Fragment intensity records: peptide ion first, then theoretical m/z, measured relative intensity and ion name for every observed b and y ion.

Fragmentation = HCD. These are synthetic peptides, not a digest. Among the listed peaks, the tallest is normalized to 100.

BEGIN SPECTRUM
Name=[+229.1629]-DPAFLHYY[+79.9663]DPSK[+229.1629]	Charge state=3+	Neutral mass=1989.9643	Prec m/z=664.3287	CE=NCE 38
280.68(2.0) "y3(2+)"
345.20(31.0) "b1"
376.28(20.0) "y1"
442.25(4.0) "b2"
455.75(30.0) "b6(2+)"
463.31(9.0) "y2"
513.29(16.0) "b3"
537.28(7.0) "b7(2+)"
541.24(2.0) "y6(2+)"
560.36(100.0) "y3"
609.77(17.0) "y7(2+)"
658.80(9.0) "b8(2+)"
660.36(51.0) "b4"
675.39(15.0) "y4"
716.31(14.0) "b9(2+)"
773.44(61.0) "b5"
823.89(5.0) "y11(2+)"
910.50(5.0) "b6"
918.42(13.0) "y5"
1081.48(11.0) "y6"
1218.54(1.0) "y7"
END SPECTRUM

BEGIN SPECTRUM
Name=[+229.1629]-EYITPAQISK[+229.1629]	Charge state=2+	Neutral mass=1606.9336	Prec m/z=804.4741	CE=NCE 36
359.21(51.0) "b1"
376.28(23.0) "y1"
436.77(1.0) "y6(2+)"
463.31(40.0) "y2"
487.30(1.0) "y7(2+)"
522.28(66.0) "b2"
576.39(21.0) "y3"
635.36(61.0) "b3"
704.45(14.0) "y4"
736.41(64.0) "b4"
775.49(7.0) "y5"
872.54(100.0) "y6"
904.50(8.0) "b6"
973.59(37.0) "y7"
1032.56(15.0) "b7"
1086.67(12.0) "y8"
1145.64(7.0) "b8"
1232.67(5.0) "b9"
1249.74(15.0) "y9"
END SPECTRUM

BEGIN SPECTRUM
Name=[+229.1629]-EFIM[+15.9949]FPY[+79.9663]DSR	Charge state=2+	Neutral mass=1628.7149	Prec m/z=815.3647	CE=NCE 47
175.12(30.0) "y1"
262.15(100.0) "y2"
359.21(65.0) "b1"
377.18(5.0) "y3"
506.28(44.0) "b2"
619.37(21.0) "b3"
717.26(6.0) "y5"
766.40(2.0) "b4"
864.33(4.0) "y6"
END SPECTRUM

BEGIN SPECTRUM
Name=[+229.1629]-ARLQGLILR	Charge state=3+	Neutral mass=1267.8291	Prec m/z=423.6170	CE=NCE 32
175.12(68.0) "y1"
201.15(2.0) "y3(2+)"
229.16(16.0) "b2(2+)"
257.69(1.0) "y4(2+)"
285.70(2.0) "b3(2+)"
288.20(23.0) "y2"
301.21(6.0) "b1"
349.73(2.0) "b4(2+)"
350.23(2.0) "y6(2+)"
378.24(15.0) "b5(2+)"
401.29(42.0) "y3"
434.78(75.0) "b6(2+)"
484.82(2.0) "y8(2+)"
491.32(100.0) "b7(2+)"
514.37(16.0) "y4"
547.87(36.0) "b8(2+)"
570.39(17.0) "b3"
571.39(81.0) "y5"
699.45(23.0) "y6"
755.47(3.0) "b5"
812.54(17.0) "y7"
868.56(24.0) "b6"
981.64(14.0) "b7"
END SPECTRUM

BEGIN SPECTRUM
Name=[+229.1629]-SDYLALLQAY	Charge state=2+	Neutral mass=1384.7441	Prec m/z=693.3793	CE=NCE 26
182.08(8.0) "y1"
253.12(7.0) "y2"
381.18(5.0) "y3"
432.23(2.0) "b2"
494.26(2.0) "y4"
595.29(3.0) "b3"
708.38(12.0) "b4"
779.41(67.0) "b5"
892.50(100.0) "b6"
1005.58(41.0) "b7"
1133.64(10.0) "b8"
END SPECTRUM

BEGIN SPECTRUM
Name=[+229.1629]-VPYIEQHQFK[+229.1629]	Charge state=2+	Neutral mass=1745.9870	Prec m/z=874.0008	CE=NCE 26
329.24(55.0) "b1"
376.28(5.0) "y1"
523.34(8.0) "y2"
589.35(3.0) "b3"
612.83(2.0) "b8(2+)"
651.40(8.0) "y3"
702.44(4.0) "b4"
709.89(67.0) "y9(2+)"
788.46(10.0) "y4"
831.48(5.0) "b5"
916.52(7.0) "y5"
959.54(5.0) "b6"
1045.56(9.0) "y6"
1096.60(6.0) "b7"
1158.65(3.0) "y7"
1224.66(5.0) "b8"
1321.71(2.0) "y8"
1371.73(5.0) "b9"
1418.76(100.0) "y9"
END SPECTRUM

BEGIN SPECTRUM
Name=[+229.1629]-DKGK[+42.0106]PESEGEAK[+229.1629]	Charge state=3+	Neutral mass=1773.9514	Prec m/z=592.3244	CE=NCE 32
350.71(6.0) "b4(2+)"
376.28(36.0) "y1"
399.24(2.0) "b5(2+)"
447.31(55.0) "y2"
463.76(12.0) "b6(2+)"
473.29(8.0) "b2"
507.28(5.0) "b7(2+)"
538.28(53.0) "y8(2+)"
571.80(7.0) "b8(2+)"
576.36(17.0) "y3"
600.31(3.0) "b9(2+)"
633.38(66.0) "y4"
700.42(100.0) "b4"
762.42(21.0) "y5"
849.45(33.0) "y6"
926.51(5.0) "b6"
978.49(6.0) "y7"
1013.55(3.0) "b7"
1075.55(22.0) "y8"
END SPECTRUM

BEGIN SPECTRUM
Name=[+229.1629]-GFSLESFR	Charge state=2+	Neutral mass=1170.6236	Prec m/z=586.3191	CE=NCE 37
175.12(88.0) "y1"
287.19(19.0) "b1"
322.19(10.0) "y2"
409.22(64.0) "y3"
434.26(20.0) "b2"
521.29(53.0) "b3"
538.26(7.0) "y4"
634.38(58.0) "b4"
651.35(7.0) "y5"
738.38(20.0) "y6"
763.42(100.0) "b5"
850.45(60.0) "b6"
885.45(13.0) "y7"
END SPECTRUM

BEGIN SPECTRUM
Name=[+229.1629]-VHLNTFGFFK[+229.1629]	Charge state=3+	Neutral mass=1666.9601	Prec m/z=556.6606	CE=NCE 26
233.65(2.0) "b2(2+)"
262.18(3.0) "y2(2+)"
290.19(5.0) "b3(2+)"
329.24(2.0) "b1"
335.71(6.0) "y3(2+)"
347.22(45.0) "b4(2+)"
376.28(33.0) "y1"
397.74(65.0) "b5(2+)"
437.75(4.0) "y5(2+)"
466.30(17.0) "b2"
471.27(16.0) "b6(2+)"
488.28(2.0) "y6(2+)"
499.78(64.0) "b7(2+)"
523.34(69.0) "y2"
545.30(3.0) "y7(2+)"
573.32(19.0) "b8(2+)"
579.38(11.0) "b3"
601.84(1.0) "y8(2+)"
646.85(4.0) "b9(2+)"
670.41(30.0) "y3"
693.42(9.0) "b4"
727.43(100.0) "y4"
794.47(8.0) "b5"
874.50(24.0) "y5"
941.54(3.0) "b6"
975.55(9.0) "y6"
998.56(7.0) "b7"
1089.59(2.0) "y7"
1145.63(2.0) "b8"
END SPECTRUM

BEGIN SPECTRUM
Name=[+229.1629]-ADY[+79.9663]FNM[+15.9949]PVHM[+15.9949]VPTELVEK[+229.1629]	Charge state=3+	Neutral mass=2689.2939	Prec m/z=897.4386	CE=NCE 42
301.21(26.0) "b1"
376.28(100.0) "y1"
416.23(67.0) "b2"
505.32(77.0) "y2"
522.81(2.0) "y7(2+)"
604.39(49.0) "y3"
659.26(44.0) "b3"
700.80(10.0) "b9(2+)"
717.47(31.0) "y4"
806.33(37.0) "b4"
846.51(19.0) "y5"
920.38(96.0) "b5"
947.56(12.0) "y6"
987.42(6.0) "b14(2+)"
1044.61(99.0) "y7"
1067.41(31.0) "b6"
1143.68(11.0) "y8"
1263.53(9.0) "b8"
END SPECTRUM

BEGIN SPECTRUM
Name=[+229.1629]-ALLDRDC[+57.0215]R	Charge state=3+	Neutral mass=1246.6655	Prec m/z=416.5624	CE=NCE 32
175.12(10.0) "y1"
301.21(22.0) "b1"
303.64(38.0) "y4(2+)"
335.15(100.0) "y2"
399.76(10.0) "b5(2+)"
414.29(54.0) "b2"
450.18(12.0) "y3"
457.27(75.0) "b6(2+)"
474.24(4.0) "y7(2+)"
527.38(12.0) "b3"
537.28(9.0) "b7(2+)"
642.40(22.0) "b4"
END SPECTRUM